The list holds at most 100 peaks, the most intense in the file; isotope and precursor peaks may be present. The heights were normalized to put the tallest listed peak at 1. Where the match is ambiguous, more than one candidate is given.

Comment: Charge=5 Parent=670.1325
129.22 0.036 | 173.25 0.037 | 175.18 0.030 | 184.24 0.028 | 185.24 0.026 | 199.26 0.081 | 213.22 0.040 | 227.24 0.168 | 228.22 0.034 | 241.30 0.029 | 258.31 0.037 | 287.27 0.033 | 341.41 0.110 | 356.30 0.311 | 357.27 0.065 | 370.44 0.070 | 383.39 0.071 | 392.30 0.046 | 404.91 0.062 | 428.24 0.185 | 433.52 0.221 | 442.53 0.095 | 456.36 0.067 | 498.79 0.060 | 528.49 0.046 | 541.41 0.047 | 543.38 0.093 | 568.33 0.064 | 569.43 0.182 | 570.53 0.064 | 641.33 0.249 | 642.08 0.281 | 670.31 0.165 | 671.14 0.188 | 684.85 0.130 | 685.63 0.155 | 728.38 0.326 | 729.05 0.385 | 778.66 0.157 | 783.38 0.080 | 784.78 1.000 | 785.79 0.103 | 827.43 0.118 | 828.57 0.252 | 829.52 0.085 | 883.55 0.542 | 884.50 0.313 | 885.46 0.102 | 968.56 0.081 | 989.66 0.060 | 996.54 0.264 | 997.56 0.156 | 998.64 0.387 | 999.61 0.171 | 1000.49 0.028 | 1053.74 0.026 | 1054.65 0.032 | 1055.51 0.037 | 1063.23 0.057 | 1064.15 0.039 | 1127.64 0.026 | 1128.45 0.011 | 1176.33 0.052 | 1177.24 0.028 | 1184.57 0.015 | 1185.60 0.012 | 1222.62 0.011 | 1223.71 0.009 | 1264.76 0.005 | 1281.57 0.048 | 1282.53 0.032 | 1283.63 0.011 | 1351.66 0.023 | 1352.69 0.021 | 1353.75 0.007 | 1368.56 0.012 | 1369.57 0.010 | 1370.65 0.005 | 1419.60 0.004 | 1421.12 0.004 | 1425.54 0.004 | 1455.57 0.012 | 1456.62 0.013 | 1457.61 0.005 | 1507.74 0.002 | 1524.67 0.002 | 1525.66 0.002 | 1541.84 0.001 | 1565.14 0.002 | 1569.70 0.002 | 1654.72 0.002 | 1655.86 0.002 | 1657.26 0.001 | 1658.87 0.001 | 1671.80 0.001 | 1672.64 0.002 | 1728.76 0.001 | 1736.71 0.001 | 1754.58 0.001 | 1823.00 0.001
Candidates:
#1 TRPTILGSGLPEEPDQSLSSPEEVFHSGHSR, 99%
Chemical formula: C143H224N42O51
Monoisotopic mass: 3345.6226 Da
Precursor error: +1.1 ppm
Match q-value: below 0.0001
From protein: Early estrogen-induced gene 1 protein (Eeig1, Q78T81)
Position in protein: 199-229
Organism: Mus musculus
Observed mass: 3345.626 Da
Order taken from the database: T1-R2, P3-I5, L6-G7, S8-G9, P14-Q16, S17-L18, P21-E22, E23-V24, F25-H26, S27-S30
Identified fragments: 175.18: y1 | 241.30: b2-NH3 | 258.31: b2 | 370.44: b7++ | 428.24: a4 | 433.52: b9-H2O++ | 442.53: b9++ | 498.79: b10++ | 528.49: y9++ | 541.41: a5 | 543.38: y5 | 569.43: b5 | 570.53: b5 isotope | 641.33: y11++ | 684.85: y12++ | 728.38: y13++ | 778.66: y21-H2O+++ | 784.78: y21+++ or y14++ | 827.43: y7 | 828.57: y15++ | 883.55: b9 | 884.50: b9 isotope | 968.56: a10 | 989.66: y18-H2O++ | 996.54: b10 | 997.56: b10 isotope | 998.64: y18++ | 1055.51: y9 | 1063.23: y19++ | 1127.64: y20++ | 1176.33: y21++ | 1281.57: y11 | 1282.53: y11 isotope

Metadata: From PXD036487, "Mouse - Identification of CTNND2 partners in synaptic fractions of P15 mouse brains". The sample originates from Mus musculus. Conditions of this sample: strain: Swiss; material: brain synaptic membrane fraction; time: postnatal day 15. Enzyme: trypsin. Instrument: Orbitrap Fusion, HCD. Fragment tolerance: 0.5 m/z.